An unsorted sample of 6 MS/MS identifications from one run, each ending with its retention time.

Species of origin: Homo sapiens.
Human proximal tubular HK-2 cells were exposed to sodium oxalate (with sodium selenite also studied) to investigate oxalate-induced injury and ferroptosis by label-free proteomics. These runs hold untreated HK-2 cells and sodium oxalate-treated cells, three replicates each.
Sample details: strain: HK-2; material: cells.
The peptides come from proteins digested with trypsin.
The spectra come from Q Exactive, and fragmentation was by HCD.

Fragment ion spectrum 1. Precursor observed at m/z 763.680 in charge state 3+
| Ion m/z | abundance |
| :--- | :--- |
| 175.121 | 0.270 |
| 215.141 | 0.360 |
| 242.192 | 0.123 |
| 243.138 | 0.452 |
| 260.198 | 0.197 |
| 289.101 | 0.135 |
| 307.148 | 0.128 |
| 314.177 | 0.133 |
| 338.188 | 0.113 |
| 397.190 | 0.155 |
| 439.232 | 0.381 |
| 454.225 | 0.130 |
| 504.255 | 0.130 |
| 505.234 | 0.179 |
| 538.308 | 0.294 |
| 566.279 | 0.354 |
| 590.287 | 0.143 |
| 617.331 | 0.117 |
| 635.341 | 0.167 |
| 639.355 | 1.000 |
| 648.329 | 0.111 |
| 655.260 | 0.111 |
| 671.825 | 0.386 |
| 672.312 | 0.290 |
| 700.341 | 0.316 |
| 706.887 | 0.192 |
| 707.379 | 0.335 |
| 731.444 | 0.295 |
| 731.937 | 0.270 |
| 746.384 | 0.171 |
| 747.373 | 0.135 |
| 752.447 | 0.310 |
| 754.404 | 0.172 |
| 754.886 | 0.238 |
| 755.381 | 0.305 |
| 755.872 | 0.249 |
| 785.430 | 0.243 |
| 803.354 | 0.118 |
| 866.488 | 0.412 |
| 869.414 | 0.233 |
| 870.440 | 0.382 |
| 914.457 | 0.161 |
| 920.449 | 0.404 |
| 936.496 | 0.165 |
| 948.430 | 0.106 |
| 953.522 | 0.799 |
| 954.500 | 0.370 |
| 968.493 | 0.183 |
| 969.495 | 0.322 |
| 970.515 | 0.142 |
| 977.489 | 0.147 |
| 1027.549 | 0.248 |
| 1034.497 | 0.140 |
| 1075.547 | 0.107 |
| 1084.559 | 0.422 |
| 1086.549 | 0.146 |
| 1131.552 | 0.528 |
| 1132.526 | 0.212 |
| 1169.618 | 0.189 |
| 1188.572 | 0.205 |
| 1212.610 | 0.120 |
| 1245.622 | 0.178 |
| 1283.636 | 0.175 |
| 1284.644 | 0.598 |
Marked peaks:
* 175.121 = y1
* 338.188 = y2
* 439.232 = y3
* 538.308 = y4
* 639.355 = y5
* 752.447 = y6
* 866.488 = y7
* 953.522 = y8
* 1084.559 = y9
* 1212.610 = y10
* 243.138 = b2
* 314.177 = b3
* 936.496 = y8-NH3
* 655.260 = b6-NH3
* 215.141 = a2
Suggested sequence: IEAEDNMNC[+57.0215]QMSNITVTYR
Estimated probability: 0.99
RT (min): 45.7

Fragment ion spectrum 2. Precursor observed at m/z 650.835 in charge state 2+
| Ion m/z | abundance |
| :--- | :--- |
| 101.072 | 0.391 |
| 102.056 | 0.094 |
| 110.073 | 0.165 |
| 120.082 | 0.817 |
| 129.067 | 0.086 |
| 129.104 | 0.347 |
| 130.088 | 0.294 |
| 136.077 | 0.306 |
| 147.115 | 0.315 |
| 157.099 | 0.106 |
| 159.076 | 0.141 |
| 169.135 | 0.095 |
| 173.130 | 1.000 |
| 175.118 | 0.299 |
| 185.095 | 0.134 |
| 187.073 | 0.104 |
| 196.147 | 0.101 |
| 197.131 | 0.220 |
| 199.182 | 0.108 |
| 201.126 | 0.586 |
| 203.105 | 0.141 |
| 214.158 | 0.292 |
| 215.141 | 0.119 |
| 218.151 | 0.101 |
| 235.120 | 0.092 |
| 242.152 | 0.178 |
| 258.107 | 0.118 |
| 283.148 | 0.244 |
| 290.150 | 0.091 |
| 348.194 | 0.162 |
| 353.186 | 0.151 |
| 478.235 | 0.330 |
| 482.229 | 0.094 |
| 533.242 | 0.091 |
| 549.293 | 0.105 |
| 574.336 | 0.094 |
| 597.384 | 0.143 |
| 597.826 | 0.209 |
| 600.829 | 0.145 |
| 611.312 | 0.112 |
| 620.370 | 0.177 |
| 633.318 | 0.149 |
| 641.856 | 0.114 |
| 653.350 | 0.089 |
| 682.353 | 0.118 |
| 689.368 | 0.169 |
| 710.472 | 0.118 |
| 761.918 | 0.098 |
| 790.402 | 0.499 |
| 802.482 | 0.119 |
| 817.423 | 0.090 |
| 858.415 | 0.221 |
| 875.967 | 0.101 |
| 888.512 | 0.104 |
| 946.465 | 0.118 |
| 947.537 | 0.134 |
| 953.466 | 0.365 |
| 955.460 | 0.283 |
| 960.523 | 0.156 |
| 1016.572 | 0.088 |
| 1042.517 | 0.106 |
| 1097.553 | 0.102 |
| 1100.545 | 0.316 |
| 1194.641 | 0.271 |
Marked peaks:
* 147.115 = y1
* 218.151 = y2
* 790.402 = y7
* 953.466 = y8
* 1100.545 = y9
* 201.126 = b2
* 348.194 = b3
* 129.104 = y1-H2O
* 130.088 = y1-NH3
* 173.130 = a2
* 102.056 = E immonium
* 120.082 = F immonium
* 136.077 = Y immonium
Suggested sequence: SLFYTNEEVAK
Estimated probability: 0.99
RT (min): 31.7

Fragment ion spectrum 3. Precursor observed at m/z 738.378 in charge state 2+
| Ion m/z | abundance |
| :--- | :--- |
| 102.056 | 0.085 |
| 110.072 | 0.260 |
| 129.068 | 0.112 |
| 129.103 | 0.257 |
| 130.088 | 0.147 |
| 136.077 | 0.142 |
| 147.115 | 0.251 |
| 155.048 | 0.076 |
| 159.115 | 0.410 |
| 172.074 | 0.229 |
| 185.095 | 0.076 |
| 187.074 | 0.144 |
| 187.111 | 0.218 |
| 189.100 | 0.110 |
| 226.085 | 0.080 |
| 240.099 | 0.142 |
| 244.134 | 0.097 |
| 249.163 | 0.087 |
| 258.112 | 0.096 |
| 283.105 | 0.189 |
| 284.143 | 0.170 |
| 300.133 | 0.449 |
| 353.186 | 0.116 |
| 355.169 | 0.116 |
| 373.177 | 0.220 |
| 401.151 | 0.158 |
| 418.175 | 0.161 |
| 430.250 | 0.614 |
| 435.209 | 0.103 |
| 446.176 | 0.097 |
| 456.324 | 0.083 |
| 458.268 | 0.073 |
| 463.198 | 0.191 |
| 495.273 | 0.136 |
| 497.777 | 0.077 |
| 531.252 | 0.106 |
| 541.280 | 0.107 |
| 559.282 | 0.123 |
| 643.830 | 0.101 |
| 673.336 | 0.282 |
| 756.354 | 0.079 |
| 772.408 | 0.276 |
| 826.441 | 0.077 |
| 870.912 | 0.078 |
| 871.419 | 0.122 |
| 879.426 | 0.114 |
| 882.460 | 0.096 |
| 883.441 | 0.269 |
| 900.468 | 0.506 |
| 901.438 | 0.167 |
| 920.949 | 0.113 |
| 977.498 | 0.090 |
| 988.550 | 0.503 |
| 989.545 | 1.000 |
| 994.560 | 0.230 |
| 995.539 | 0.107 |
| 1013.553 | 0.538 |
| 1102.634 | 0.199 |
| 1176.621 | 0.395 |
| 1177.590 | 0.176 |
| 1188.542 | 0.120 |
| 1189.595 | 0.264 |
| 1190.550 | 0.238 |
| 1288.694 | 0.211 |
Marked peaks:
* 147.115 = y1
* 430.250 = y3
* 673.336 = y5
* 772.408 = y6
* 900.468 = y7
* 1013.553 = y8
* 1176.621 = y9
* 172.074 = b2
* 300.133 = b3
* 463.198 = b4
* 129.103 = y1-H2O
* 130.088 = y1-NH3
* 541.280 = y4-H2O
* 882.460 = y7-H2O
* 883.441 = y7-NH3
* 995.539 = y8-H2O
* 155.048 = b2-NH3
* 283.105 = b3-NH3
* 446.176 = b4-NH3
* 284.143 = int(PW)
* 102.056 = E immonium
* 136.077 = Y immonium
Suggested sequence: GNQYIQVNEPWK
Estimated probability: 0.99
RT (min): 41.4

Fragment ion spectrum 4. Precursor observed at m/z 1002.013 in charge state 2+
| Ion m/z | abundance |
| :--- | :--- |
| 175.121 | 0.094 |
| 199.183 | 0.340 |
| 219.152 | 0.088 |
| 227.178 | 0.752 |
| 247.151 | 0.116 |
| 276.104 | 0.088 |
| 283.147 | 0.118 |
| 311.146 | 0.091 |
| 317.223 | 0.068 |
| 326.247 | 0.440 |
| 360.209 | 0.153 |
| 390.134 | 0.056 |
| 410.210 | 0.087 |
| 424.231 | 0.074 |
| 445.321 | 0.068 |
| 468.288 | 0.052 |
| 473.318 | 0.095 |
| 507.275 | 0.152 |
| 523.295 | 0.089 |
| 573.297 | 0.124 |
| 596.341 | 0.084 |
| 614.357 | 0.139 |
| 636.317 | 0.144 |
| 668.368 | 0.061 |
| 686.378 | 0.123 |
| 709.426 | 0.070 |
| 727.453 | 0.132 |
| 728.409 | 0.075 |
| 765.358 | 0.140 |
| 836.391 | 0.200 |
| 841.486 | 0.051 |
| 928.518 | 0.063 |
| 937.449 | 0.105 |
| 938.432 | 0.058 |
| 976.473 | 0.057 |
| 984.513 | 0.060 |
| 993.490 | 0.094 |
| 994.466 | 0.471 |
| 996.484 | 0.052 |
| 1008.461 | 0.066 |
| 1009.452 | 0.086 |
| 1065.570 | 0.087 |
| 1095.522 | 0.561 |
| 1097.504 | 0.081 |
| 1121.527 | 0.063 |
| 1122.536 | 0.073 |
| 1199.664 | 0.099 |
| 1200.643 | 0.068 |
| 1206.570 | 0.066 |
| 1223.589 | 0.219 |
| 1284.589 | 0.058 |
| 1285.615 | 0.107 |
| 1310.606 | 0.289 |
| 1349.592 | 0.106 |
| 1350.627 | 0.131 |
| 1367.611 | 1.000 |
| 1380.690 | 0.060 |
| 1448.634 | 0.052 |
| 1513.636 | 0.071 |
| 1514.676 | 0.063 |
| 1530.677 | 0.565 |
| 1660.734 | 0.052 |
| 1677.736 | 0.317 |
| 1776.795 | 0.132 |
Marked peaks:
* 175.121 = y1
* 360.209 = y3
* 507.275 = y4
* 636.317 = y5
* 765.358 = y6
* 836.391 = y7
* 937.449 = y8
* 994.466 = y9
* 1095.522 = y10
* 1223.589 = y11
* 1310.606 = y12
* 1367.611 = y13
* 1530.677 = y14
* 1677.736 = y15
* 227.178 = b2
* 326.247 = b3
* 473.318 = b4
* 976.473 = y9-H2O
* 1206.570 = y11-NH3
* 1349.592 = y13-H2O
* 1350.627 = y13-NH3
* 1660.734 = y15-NH3
* 199.183 = a2
* 445.321 = a4
* 993.490 = parent-NH3^2+
* 410.210 = int(VFY)
* 523.295 = int(IVFY)
Suggested sequence: IIVFYGSQTGTAEEFANR
Estimated probability: 0.99
RT (min): 69.1

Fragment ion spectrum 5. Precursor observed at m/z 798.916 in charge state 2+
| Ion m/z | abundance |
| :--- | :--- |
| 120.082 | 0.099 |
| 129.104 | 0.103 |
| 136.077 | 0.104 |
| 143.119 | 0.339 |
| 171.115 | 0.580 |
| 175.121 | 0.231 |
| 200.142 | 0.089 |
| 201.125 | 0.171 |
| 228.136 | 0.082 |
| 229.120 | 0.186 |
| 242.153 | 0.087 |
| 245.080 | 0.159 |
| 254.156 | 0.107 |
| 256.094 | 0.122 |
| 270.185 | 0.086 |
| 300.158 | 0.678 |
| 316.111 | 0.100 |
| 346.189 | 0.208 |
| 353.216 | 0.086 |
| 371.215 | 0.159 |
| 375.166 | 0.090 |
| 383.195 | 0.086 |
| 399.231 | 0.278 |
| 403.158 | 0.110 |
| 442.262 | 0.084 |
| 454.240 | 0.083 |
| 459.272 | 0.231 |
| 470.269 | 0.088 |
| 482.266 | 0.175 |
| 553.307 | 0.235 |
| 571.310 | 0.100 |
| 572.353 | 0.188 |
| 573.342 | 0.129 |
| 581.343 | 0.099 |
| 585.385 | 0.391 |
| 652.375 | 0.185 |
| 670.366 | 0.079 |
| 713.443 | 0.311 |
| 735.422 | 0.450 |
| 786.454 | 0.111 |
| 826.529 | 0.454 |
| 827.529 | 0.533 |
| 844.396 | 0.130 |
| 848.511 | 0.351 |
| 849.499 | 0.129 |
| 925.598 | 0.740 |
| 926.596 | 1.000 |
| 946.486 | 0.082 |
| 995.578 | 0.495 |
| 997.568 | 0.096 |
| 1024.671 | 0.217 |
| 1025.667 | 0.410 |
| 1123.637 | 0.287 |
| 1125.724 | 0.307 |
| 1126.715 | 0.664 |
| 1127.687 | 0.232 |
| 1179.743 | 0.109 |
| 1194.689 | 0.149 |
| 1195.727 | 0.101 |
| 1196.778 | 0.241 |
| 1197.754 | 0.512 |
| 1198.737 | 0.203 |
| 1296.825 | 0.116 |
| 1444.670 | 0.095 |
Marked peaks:
* 175.121 = y1
* 346.189 = y3
* 459.272 = y4
* 572.353 = y5
* 735.422 = y6
* 848.511 = y7
* 995.578 = y8
* 1123.637 = y9
* 256.094 = b3-H2O
* 844.396 = b8-H2O
* 120.082 = F immonium
* 136.077 = Y immonium
Suggested sequence: GTDEAQFIYILGNR
Estimated probability: 0.99
RT (min): 90.3

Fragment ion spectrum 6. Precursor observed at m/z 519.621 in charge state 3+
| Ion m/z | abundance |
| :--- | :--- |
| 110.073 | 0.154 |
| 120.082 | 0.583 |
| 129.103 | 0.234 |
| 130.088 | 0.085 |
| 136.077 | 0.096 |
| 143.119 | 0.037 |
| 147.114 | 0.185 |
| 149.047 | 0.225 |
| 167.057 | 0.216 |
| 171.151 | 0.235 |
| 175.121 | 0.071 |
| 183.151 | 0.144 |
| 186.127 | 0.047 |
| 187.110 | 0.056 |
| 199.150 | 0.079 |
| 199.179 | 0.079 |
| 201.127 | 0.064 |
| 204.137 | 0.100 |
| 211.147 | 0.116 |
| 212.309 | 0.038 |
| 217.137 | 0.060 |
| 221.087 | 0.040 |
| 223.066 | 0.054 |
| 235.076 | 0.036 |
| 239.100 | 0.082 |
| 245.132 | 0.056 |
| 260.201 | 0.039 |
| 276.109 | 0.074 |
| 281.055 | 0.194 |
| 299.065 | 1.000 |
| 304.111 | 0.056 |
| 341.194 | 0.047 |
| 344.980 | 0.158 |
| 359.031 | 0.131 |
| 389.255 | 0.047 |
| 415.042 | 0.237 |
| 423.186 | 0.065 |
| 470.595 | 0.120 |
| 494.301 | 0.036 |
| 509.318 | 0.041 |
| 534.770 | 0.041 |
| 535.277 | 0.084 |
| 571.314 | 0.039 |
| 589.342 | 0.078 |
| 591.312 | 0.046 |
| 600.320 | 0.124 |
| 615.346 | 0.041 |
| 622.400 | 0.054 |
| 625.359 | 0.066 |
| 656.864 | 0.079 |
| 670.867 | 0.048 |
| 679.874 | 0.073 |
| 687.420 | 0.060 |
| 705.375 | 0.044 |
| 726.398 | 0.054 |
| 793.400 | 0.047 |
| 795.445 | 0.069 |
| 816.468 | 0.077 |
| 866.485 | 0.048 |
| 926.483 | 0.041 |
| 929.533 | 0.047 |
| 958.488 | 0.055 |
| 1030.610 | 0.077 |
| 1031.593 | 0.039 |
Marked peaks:
* 147.114 = y1
* 204.137 = y2
* 589.342 = y6
* 726.398 = y7
* 958.488 = y9
* 600.320 = y11^2+
* 656.864 = y12^2+
* 470.595 = y13^3+
* 245.132 = b2
* 129.103 = y1-H2O
* 130.088 = y1-NH3
* 186.127 = y2-H2O
* 187.110 = y2-NH3
* 534.770 = y10-H2O^2+
* 591.312 = y11-H2O^2+
* 217.137 = a2
* 110.073 = H immonium
* 120.082 = F immonium
Suggested sequence: FPLIQTMHSNLAGK
Estimated probability: 0.99
RT (min): 48.9